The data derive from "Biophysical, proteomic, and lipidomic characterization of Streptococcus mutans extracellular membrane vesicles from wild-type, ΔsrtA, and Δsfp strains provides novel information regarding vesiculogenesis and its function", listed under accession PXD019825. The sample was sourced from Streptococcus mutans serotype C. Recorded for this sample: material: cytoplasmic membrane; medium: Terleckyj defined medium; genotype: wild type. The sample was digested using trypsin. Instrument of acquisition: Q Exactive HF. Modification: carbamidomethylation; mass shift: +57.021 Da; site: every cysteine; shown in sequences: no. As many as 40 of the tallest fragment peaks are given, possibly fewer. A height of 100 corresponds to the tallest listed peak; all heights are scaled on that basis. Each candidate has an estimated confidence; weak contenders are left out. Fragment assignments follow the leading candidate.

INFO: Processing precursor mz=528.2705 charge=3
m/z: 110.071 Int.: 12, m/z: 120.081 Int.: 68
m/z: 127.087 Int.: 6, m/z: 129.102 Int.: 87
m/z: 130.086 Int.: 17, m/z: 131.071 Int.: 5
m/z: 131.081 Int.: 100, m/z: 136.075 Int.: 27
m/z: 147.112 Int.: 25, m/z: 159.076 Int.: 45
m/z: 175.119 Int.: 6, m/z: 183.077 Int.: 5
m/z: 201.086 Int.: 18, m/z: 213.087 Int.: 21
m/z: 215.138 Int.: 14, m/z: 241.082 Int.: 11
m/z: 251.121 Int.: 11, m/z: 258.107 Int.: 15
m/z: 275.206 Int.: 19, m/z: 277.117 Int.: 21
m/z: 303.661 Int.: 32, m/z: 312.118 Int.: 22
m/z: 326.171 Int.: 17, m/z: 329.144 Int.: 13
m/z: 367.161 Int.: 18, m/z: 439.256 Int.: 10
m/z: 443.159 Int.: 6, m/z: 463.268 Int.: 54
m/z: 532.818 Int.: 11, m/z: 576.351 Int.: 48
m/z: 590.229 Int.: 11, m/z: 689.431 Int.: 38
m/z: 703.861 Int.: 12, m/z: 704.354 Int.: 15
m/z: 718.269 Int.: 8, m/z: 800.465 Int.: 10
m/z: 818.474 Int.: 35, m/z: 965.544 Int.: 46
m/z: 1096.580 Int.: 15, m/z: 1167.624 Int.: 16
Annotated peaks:
y1 +K: 147.112
y2 +K: 275.206
y4 +GM: 463.268
y5 +L: 576.351
y6 +L: 689.431
y7 +E: 818.474
y8 +F: 965.544
y9 +M: 1096.580
y10 +A: 1167.624
b2 +SA: 159.076
y1-H2O: 129.102
y1-NH3: 130.086
y7-H2O: 800.465
y12-H2O²⁺: 703.861
y12-NH3²⁺: 704.354
a2: 131.081
internal-EA-H2O: 183.077
internal-EA: 201.086
internal-QE: 258.107
internal-FE: 277.117
internal-AQE: 329.144
F immonium: 120.081
Sequence: SAQEAMFELLGMKK [very high, 99%]
Formula: C69H115N17O21S2; Error: +0.1 ppm; Intensity explained: 75%; Backbone bonds with an ion: 10 of 13; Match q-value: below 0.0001